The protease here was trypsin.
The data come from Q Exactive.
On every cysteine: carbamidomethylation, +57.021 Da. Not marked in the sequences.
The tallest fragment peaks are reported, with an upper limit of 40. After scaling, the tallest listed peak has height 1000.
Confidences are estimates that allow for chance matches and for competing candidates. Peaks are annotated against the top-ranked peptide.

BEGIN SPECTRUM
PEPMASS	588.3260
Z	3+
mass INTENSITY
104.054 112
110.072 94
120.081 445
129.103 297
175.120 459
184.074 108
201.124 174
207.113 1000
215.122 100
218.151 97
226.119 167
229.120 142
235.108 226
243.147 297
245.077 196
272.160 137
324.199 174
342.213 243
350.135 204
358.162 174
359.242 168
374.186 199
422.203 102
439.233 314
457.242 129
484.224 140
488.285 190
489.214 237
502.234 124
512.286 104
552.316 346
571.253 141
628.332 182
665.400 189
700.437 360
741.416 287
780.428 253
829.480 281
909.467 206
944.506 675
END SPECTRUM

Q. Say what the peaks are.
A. 175.120 [y1], 439.233 [y3], 552.316 [y4], 665.400 [y5], 780.428 [y6], 909.467 [y7], 628.332 [b6], 741.416 [b7], 422.203 [y3-NH3], 324.199 [y5-H2O^2], 358.162 [internal-IED]

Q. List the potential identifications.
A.
  SSDKPIIIEDILYTR: 99%

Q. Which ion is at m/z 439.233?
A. Assignment for m/z 439.233: y3, i.e. the last 3 residues (YTR), charge 1+.

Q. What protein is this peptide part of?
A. Glutamate--tRNA ligase, mitochondrial (NCU00466, Q7RXX9), residues 226 to 240.

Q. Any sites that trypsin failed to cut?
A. Zero.

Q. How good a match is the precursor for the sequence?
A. The calculated m/z comes out at 588.3244, for an error of +2.8 ppm.